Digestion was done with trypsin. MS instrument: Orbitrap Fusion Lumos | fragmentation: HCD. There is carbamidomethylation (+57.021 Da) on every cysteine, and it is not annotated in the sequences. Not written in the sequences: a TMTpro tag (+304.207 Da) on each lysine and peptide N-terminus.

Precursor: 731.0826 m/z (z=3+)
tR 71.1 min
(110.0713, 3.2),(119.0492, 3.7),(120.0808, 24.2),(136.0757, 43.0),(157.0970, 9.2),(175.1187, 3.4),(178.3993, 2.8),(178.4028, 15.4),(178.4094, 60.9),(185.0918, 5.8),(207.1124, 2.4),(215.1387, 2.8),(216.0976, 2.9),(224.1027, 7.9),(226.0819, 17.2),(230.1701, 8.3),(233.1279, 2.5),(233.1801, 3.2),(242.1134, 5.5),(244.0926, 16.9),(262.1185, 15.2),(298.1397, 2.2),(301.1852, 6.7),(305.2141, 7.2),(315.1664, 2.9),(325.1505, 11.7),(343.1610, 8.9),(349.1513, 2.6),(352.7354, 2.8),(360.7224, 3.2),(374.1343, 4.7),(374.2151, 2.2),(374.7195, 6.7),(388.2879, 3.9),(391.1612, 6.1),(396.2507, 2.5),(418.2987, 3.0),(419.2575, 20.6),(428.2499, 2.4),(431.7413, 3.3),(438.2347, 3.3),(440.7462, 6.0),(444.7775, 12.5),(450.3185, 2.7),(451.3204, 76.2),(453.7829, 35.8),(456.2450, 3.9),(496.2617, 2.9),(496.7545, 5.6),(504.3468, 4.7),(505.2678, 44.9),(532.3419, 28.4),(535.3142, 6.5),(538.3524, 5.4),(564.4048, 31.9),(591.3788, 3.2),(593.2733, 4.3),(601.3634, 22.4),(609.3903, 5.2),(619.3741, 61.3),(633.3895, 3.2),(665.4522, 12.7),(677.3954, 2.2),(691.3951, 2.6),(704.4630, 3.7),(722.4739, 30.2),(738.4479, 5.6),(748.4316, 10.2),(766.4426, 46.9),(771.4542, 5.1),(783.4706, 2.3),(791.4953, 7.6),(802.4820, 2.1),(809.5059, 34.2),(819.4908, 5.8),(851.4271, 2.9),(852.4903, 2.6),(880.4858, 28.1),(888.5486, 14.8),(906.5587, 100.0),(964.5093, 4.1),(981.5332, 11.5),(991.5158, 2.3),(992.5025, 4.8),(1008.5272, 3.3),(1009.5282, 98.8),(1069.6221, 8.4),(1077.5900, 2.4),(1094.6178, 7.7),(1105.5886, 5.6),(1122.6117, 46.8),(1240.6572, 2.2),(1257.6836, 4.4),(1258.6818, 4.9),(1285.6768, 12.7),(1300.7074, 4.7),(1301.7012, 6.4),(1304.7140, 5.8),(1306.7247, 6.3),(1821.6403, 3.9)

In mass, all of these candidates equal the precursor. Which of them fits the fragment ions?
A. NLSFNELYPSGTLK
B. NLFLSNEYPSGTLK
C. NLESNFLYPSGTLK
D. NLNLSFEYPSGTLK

Option A: NLSFNELYPSGTLK. Series b and y, matched ions: 17 for A, 13 for B, 14 for C and 13 for D.

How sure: very high, 99%
Marked peaks:
m/z 451.3204: y1+
m/z 564.4048: y2+
m/z 665.4522: y3+
m/z 722.4739: y4+
m/z 809.5059: y5+
m/z 906.5587: y6+
m/z 453.7829: y6++
m/z 1069.6221: y7+
m/z 535.3142: y7++
m/z 419.2575: b1+
m/z 532.3419: b2+
m/z 619.3741: b3+
m/z 766.4426: b4+
m/z 880.4858: b5+
m/z 1009.5282: b6+
m/z 1122.6117: b7+
m/z 1285.6768: b8+
m/z 704.4630: y4-H2O+
m/z 352.7354: y4-H2O++
m/z 791.4953: y5-H2O+
m/z 396.2507: y5-H2O++
m/z 888.5486: y6-H2O+
m/z 444.7775: y6-H2O++
m/z 601.3634: b3-H2O+
m/z 748.4316: b4-H2O+
m/z 991.5158: b6-H2O+
m/z 992.5025: b6-NH3+
m/z 1105.5886: b7-NH3+
m/z 504.3468: a2+
m/z 591.3788: a3+
m/z 738.4479: a4+
m/z 852.4903: a5+
m/z 981.5332: a6+
m/z 1094.6178: a7+
m/z 1257.6836: a8+
m/z 157.0970: int(PS-CO)
m/z 185.0918: int(PS)
m/z 215.1387: int(TL)
m/z 216.0976: int(NE-CO)
m/z 224.1027: int(PSG-H2O)
m/z 226.0819: int(NE-H2O)
m/z 242.1134: int(PSG)
m/z 244.0926: int(NE)
m/z 262.1185: int(FN)
m/z 343.1610: int(PSGT)
m/z 349.1513: int(SFN)
m/z 391.1612: int(FNE)
m/z 456.2450: int(PSGTL)
m/z 120.0808: immonium F
m/z 136.0757: immonium Y
m/z 305.2141: intact tag
m/z 1258.6818: a8+ iso1